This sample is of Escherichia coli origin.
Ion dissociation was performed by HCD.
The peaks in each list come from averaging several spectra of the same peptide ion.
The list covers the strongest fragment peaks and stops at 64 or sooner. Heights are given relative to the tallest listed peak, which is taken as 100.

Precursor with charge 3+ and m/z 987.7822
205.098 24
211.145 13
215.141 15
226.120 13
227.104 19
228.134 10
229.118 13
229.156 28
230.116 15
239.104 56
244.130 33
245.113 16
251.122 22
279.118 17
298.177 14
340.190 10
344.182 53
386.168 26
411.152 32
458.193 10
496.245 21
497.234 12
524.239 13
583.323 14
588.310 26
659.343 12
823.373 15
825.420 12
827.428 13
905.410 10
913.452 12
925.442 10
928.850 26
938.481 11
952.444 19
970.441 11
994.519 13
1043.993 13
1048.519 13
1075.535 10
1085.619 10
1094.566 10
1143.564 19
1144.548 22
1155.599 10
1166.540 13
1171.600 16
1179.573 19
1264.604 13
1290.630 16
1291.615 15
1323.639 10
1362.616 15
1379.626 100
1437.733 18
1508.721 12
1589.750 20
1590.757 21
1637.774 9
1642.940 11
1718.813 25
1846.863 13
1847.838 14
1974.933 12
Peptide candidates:
#1 Q[Gln->pyro-Glu]SPDINQGVDRADPLEQGAGDQGLMFGY - 90%
Mods: cyclisation to pyroglutamate on Q1
Elemental formula: C126H189N35O46S
Theoretical neutral mass: 2960.3247 Da
Explained intensity: 38%
Bond coverage: 13 of 27
Source protein: S-adenosylmethionine synthase (metK, P0A817)
Position in protein: 99-126
Assigned peaks:
1379.626 → b13
239.104 → y2
411.152 → b4
386.168 → y3
1718.813 → b16
1590.757 → b15 M+1
496.245 → a5
1589.750 → b15
952.444 → b18 2+
823.373 → b8
1362.616 → b13-NH3
1847.838 → b17 M+1
1264.604 → b12
1166.540 → b23 2+
1846.863 → b17
524.239 → b5
1974.933 → b19
340.190 → internal PLE
905.410 → b9-NH3